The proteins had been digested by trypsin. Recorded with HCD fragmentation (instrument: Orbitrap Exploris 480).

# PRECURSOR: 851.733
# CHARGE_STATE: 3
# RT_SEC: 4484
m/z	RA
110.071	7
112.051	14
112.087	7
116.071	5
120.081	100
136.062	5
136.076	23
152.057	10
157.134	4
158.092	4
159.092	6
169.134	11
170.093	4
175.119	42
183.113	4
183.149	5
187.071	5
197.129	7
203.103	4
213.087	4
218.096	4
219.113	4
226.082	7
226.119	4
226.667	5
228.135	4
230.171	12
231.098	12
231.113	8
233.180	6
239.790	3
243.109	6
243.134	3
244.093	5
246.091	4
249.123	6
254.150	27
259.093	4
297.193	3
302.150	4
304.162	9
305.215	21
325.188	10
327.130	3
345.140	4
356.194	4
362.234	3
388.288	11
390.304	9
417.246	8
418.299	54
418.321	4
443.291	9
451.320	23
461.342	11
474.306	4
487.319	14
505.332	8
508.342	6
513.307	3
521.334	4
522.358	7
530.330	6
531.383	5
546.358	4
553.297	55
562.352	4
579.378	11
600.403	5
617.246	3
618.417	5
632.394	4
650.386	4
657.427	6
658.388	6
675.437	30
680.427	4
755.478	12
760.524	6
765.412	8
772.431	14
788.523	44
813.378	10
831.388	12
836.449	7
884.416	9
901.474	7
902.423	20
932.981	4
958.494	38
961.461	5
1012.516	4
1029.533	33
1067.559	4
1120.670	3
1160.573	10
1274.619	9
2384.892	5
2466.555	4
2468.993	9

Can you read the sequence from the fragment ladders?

Neutral precursor mass: 2552.177 Da, from m/z 851.733 at charge 3+.

Starting from water plus a proton (19.018), the y series reads from the C-terminus:
y1 175.119: +156.101 = R
y2 304.162: +129.043 = E
y3 417.246: +113.084 = L/I
y4 530.330: +113.084 = L/I
y5 658.388: +128.058 = Q
y6 772.431: +114.043 = N
y7 901.474: +129.043 = E
y8 958.494: +57.020 = G
y9 1029.533: +71.039 = A
y10 1160.573: +131.040 = M
y11 1274.619: +114.046 = N
Remainder from the last y ion to MH+: 1278.57 = unidentified residues

b-ion ladder, read starting at the N-terminus, from a single proton (1.007):
b1 418.299: +417.292 = L/I with the terminal +304.21
b2 553.297: +134.998 = C(+31.99)
b4 831.388: +278.091 = possibly D + Y, or F + M, or M + M(+15.99)
b5 902.423: +71.035 = A

From b 902.423, y 1274.619 and the neutral mass: 377.15 = unidentified residues

Partial sequence: (+304.21)-LC(+31.99)[gap 278.091]A[gap 377.15]NMAGENQLLER. Any L could be I.

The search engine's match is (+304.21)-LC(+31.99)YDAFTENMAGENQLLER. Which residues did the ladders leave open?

- YD: calculated 278.090, observed 278.091
- FTE: calculated 377.159, observed 377.15
Calculated mass 2552.185 Da; observed 2552.177 Da.

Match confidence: 90%
Assignments: immonium R-NH3 at 112.087; immonium F at 120.081; immonium Y at 136.076; y1-NH3 at 158.092; y1 at 175.119; int. DA at 187.071; int. TE-CO at 203.103; int. TE-H2O at 213.087; int. NM-CO at 218.096; int. AF at 219.113; int. EN-H2O at 226.082; int. TE at 231.098; int. FT-H2O at 231.113; int. NQ at 243.109; int. LE at 243.134; int. EN at 244.093; int. NM at 246.091; int. FT at 249.123; y2 at 304.162; tag ion at 305.215; int. TEN-H2O at 327.130; int. TEN at 345.140; int. NQL at 356.194; a1 at 390.304; y3 at 417.246; b1 at 418.299; y4-NH3 at 513.307; y4 at 530.330; b2 at 553.297; y5 at 658.388; y6 at 772.431; b4-H2O at 813.378; b4 at 831.388; b5-H2O at 884.416; y7 at 901.474; b5 at 902.423; y8 at 958.494; y9 at 1029.533; y10 at 1160.573; y11 at 1274.619